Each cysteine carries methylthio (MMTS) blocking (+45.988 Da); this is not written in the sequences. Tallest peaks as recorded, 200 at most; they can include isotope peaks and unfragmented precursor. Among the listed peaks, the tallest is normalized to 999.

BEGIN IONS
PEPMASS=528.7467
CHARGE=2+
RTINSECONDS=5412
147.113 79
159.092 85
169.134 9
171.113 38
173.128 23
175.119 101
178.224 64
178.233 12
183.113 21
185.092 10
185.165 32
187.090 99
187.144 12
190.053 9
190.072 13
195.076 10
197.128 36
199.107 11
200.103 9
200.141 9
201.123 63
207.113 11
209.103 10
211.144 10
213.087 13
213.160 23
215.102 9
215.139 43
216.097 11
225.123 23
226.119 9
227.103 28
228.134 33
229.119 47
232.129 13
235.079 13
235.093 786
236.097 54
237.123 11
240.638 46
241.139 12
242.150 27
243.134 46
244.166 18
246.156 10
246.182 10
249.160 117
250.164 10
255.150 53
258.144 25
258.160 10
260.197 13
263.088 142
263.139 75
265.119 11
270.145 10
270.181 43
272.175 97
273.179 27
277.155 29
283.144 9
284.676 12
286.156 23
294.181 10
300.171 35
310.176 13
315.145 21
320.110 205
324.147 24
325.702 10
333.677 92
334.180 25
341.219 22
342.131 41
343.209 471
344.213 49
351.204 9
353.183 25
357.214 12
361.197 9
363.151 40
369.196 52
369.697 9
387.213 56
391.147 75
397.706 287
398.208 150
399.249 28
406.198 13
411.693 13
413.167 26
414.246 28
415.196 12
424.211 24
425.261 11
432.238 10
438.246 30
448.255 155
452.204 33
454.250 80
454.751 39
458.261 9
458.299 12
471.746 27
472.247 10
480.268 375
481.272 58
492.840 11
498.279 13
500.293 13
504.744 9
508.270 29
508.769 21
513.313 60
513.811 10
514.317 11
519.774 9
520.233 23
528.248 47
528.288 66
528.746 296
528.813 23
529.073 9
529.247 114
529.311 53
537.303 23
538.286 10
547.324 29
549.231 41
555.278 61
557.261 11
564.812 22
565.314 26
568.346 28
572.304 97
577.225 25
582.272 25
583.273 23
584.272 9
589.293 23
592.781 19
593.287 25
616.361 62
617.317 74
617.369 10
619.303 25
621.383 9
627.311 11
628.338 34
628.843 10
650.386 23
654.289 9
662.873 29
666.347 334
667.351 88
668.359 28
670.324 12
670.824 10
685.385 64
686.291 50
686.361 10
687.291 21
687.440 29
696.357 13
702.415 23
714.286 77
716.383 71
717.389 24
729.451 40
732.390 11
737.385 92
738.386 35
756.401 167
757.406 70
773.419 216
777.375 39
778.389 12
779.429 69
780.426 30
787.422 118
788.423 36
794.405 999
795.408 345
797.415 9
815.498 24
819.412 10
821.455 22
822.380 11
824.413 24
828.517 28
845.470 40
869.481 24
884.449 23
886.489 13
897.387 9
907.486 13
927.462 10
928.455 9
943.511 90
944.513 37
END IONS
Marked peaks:
175.12	y1 +R
246.16	y2 +A
343.21	y3 +P
480.27	y4 +H
240.64	y4(2+)
666.35	y5 +W
333.68	y5(2+)
737.39	y6 +A
369.20	y6(2+)
794.41	y7 +G
397.71	y7(2+)
907.49	y8 +I
454.25	y8(2+)
263.09	b2 +CI
320.11	b3 +G
391.15	b4 +A
577.23	b5 +W
714.29	b6 +H
777.38	y7-NH3
235.09	a2
363.15	a4
549.23	a5
686.29	a6
520.23	precursor-NH3(2+)
528.75	precursor(2+)
171.11	internal IG
242.15	internal IGA
315.15	internal GAW
324.15	internal WH
452.20	internal GAWH
159.09	imm. W
236.10	a2+i
241.14	y4(2+)+i
334.18	y5(2+)+i
344.21	y3+i
369.70	y6(2+)+i
398.21	y7(2+)+i
454.75	y8(2+)+i
481.27	y4+i
529.25	precursor(2+)+i
667.35	y5+i
668.36	y5+2i
687.29	a6+i
738.39	y6+i
795.41	y7+i
Leading candidate: CIGAWHPAR
Probability correct: 99%
Precursor error: -0.5 ppm; Explained intensity: 56%; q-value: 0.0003

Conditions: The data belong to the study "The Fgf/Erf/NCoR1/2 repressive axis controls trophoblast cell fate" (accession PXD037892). The origin of the sample is Mus musculus. Sample details: strain: TSGFP trophoblast stem cell line; material: trophoblast stem cells; genotype: Tbl1x-3xFlag overexpression; treatment: PD0325901; dose: 3 µM; extract: anti-FLAG co-immunoprecipitation of nuclear extract, on-bead digest; method: Orbitrap Fusion Lumos. The digestion used trypsin. Fragmentation was done with HCD.